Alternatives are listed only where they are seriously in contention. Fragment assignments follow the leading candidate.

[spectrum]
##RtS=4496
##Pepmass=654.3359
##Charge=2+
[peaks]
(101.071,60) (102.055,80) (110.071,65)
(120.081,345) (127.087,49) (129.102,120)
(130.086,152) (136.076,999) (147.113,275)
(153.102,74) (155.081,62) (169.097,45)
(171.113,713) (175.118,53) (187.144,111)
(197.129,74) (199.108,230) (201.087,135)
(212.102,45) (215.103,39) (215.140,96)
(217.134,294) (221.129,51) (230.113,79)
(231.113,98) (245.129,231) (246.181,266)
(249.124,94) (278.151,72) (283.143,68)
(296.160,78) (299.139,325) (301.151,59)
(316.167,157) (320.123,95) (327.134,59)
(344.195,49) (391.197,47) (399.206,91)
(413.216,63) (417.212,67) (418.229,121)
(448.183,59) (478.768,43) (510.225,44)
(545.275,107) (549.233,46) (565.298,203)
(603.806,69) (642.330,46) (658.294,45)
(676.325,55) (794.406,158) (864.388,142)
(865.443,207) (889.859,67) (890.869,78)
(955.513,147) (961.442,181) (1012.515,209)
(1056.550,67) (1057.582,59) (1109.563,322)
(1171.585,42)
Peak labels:
- 147.113: y1 +K
- 246.181: y2 +V
- 418.229: y4 +GD
- 565.298: y5 +F
- 794.406: y7 +TQ
- 865.443: y8 +A
- 1012.515: y9 +F
- 1109.563: y10 +P
- 603.806: y11²⁺ +P
- 199.108: b2 +TP
- 296.160: b3 +P
- 129.102: y1-H2O
- 130.086: y1-NH3
- 676.325: y6-NH3
- 278.151: b3-H2O
- 171.113: a2
- 212.102: TQ-H2O internal
- 215.103: DV internal
- 217.134: PF-CO internal
- 230.113: TQ internal
- 245.129: PF internal
- 283.143: ATQ-H2O internal
- 301.151: ATQ internal
- 316.167: PFA internal
- 320.123: FGD internal
- 413.216: PPFA internal
- 417.212: PFAT internal
- 448.183: QFGD internal
- 545.275: PFATQ internal
- 101.071: Q immonium
- 120.081: F immonium
Candidate peptides:
1) TPPFATQFGDVK	99%
Modifications: none
Monoisotopic mass: 1306.6558 Da
Error: +1.1 ppm
Explained intensity: 58%
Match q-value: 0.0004
Residues the ladder does not order: T6-Q7, G9-D10

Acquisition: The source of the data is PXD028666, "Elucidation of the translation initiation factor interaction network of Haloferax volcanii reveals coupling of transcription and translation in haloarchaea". Derived from Haloferax volcanii. The sample: material: cytoplasmic extract, nickel affinity eluate; extract: His6-tag co-affinity isolation, tryptic digest. Protein cleavage by trypsin. Measured on LTQ Orbitrap Velos (HCD).